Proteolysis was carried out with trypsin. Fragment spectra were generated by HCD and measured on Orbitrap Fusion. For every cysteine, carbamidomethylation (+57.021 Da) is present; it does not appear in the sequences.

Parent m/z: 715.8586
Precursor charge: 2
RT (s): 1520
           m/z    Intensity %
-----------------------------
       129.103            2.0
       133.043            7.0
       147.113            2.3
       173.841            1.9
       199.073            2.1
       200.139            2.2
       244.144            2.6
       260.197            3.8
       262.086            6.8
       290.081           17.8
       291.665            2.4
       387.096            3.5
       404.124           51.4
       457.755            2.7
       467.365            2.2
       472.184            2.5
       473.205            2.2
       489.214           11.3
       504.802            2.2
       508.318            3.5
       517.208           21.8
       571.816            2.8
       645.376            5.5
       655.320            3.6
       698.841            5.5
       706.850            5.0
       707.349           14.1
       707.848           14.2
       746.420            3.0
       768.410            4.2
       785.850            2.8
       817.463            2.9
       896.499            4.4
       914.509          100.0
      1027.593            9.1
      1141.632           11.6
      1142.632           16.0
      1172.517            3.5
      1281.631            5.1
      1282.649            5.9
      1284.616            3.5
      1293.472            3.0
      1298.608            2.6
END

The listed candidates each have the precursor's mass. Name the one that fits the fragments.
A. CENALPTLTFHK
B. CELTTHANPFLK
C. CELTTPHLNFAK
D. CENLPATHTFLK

Final answer: D, CENLPATHTFLK. Matched ions (b and y): 8 for A, 5 for B, 4 for C and 14 for D.

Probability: 99%
Fragment annotation: 914.509 = y8; 404.124 = b3; 517.208 = b4; 290.081 = b2; 1142.632 = y10 isotope; 707.848 = p-NH3²⁺ isotope; 707.349 = p-NH3²⁺; 1141.632 = y10; 489.214 = a4; 1027.593 = y9; 133.043 = a1; 262.086 = a2; 645.376 = y5; 706.850 = p-H2O²⁺; 896.499 = y8-H2O; 260.197 = y2; 655.320 = PATHTF internal; 1284.616 = b11; 387.096 = b3-NH3; 508.318 = y4; 746.420 = y6; 817.463 = y7; 457.755 = y8²⁺; 147.113 = y1; 129.103 = y1-H2O